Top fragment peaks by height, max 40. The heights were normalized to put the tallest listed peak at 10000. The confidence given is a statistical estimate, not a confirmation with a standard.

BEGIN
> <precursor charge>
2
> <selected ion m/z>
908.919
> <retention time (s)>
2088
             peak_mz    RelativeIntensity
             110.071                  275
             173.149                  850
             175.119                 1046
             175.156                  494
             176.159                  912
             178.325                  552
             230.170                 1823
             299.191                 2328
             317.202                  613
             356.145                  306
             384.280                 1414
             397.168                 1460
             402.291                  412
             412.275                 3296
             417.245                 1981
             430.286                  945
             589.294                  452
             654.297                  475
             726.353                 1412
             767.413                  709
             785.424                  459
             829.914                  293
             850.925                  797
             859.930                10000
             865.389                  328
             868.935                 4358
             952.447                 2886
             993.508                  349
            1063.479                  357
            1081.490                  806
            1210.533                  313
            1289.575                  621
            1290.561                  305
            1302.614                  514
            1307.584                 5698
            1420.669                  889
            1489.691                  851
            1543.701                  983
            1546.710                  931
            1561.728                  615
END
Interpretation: [+229.1629]-S[+79.9663]IPEEPEHGDLER
Reliability: almost certain
Calculated mass: 1815.8243 Da
Bonds covered: 9 of 12
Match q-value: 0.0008
Species: Mus musculus
Order not shown by the fragments: P6-E7, G9-D10, L11-E12
Ion assignments: {"y1": 175.119, "y3": 417.245, "y5": 589.294, "y6": 726.353, "y8": 952.447, "y9": 1081.490, "y10": 1210.533, "y11": 1307.584, "y11^2": 654.297, "y12": 1420.669, "b1": 397.168, "b5": 865.389, "y9-H2O": 1063.479, "y11-H2O": 1289.575, "y11-NH3": 1290.561, "b2-H3PO4": 412.275, "b5-H3PO4": 767.413, "b7-H3PO4": 993.508, "b10-H3PO4": 1302.614, "prec-H3PO4^2": 859.930, "int(PEE)": 356.145, "Imm-H": 110.071, "tag ion": 230.170}

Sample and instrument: The specimen is from Mus musculus. Protease for the digest: trypsin. Instrument used: Orbitrap Fusion Lumos.